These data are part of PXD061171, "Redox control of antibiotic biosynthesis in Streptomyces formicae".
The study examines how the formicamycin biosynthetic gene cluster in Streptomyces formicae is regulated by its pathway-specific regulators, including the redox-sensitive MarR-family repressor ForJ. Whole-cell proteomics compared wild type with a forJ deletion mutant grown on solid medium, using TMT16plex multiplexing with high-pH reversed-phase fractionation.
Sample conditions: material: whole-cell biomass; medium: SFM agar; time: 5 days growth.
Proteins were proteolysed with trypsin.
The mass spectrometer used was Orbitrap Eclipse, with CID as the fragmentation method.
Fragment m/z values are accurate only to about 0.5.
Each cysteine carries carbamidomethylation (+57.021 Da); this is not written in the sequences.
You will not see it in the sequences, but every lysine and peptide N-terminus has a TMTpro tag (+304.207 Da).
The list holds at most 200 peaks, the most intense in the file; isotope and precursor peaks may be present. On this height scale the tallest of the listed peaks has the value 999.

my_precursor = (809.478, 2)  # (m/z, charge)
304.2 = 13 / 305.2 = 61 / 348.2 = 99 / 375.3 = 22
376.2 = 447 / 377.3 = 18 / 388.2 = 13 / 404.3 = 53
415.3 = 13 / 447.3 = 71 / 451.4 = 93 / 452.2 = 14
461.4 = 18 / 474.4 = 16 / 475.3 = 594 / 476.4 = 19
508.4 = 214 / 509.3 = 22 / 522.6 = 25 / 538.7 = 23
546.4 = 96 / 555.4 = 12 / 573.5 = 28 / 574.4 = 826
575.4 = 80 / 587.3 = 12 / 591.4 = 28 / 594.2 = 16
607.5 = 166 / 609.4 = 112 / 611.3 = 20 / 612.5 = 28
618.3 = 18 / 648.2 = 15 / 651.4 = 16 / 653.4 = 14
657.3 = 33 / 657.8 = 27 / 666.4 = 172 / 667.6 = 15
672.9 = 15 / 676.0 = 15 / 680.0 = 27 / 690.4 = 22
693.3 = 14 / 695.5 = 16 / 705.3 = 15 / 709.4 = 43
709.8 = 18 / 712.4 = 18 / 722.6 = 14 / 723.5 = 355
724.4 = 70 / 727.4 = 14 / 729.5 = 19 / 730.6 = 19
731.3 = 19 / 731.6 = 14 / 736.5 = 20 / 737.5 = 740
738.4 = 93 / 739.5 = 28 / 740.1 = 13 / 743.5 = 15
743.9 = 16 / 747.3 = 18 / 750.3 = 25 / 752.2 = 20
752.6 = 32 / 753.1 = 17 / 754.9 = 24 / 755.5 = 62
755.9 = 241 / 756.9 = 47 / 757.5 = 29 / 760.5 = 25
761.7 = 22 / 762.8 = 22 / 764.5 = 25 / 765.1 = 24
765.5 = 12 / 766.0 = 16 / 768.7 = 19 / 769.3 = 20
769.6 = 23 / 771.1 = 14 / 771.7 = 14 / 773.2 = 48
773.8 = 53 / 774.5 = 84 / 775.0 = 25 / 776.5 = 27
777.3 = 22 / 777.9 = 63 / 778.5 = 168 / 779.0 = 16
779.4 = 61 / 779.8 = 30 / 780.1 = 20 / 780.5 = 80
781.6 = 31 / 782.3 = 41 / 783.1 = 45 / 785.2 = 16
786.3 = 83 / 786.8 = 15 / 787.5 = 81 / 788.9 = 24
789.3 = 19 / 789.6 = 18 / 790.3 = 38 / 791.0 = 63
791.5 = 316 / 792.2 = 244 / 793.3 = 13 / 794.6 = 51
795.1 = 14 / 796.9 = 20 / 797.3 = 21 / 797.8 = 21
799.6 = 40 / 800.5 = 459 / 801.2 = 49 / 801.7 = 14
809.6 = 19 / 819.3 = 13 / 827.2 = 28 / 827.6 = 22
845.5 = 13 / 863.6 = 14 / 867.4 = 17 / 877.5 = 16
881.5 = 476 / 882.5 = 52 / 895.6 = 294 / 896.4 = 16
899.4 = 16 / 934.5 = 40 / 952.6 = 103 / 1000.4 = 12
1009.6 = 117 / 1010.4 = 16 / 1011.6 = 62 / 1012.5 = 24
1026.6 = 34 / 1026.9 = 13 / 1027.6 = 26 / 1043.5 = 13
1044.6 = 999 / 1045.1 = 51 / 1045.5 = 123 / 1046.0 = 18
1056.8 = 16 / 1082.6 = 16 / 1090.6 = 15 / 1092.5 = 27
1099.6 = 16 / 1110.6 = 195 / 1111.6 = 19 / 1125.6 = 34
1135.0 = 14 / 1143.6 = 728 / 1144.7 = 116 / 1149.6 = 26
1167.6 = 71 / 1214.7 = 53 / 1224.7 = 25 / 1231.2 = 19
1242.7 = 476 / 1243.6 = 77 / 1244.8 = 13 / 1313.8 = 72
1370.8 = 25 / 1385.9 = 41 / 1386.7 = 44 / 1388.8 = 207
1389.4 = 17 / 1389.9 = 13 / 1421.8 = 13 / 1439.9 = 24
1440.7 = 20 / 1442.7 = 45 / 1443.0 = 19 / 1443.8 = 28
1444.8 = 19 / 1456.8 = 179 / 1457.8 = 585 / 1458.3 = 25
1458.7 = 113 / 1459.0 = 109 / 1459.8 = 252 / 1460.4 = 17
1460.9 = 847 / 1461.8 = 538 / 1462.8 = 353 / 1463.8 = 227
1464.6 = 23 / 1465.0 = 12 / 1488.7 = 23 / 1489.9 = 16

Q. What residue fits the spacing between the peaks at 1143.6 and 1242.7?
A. Delta = 99.1; match: valine (V) (residue mass 99.1).

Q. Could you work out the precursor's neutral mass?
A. In daltons, 1616.941, from (m/z − 1.00728) × 2.

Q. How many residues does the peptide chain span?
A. The peptide is 11 residues long.

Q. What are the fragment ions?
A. 451.4: y1, 508.4: y2, 609.4: y3, 666.4: y4, 723.5: y5, 881.5: y7, 1044.6: y8, 1143.6: y9, 1242.7: y10, 376.2: b1, 475.3: b2, 574.4: b3, 737.5: b4, 895.6: b6, 952.6: b7, 1009.6: b8, 1110.6: b9, 1167.6: b10, 591.4: y3-H2O, 1026.6: y8-H2O, 1125.6: y9-H2O, 1224.7: y10-H2O, 934.5: b7-H2O, 1149.6: b10-H2O, 348.2: a1, 447.3: a2, 546.4: a3, 709.4: a4, 780.5: a5, 800.5: prec-H2O++, 377.3: b1 isotope, 452.2: y1 isotope, 476.4: b2 isotope, 509.3: y2 isotope, 575.4: b3 isotope, 667.6: y4 isotope, 724.4: y5 isotope, 738.4: b4 isotope, 882.5: y7 isotope, 896.4: b6 isotope, 1111.6: b9 isotope, 1144.7: y9 isotope, 1243.6: y10 isotope

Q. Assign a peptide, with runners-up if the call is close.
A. AVVYASGGTGK
How sure: 99%
Other candidates: none

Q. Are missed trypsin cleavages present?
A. No missed cleavages.

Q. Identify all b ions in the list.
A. b1, b2, b3, b4, b6, b7, b8, b9 and b10.

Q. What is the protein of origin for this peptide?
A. Succinate dehydrogenase flavoprotein subunit (KY5_4959c, A0A291QEP0), residues 197 to 207.

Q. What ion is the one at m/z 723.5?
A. Peak m/z 723.5 -> y5: the last 5 residues (GGTGK), charge 1+.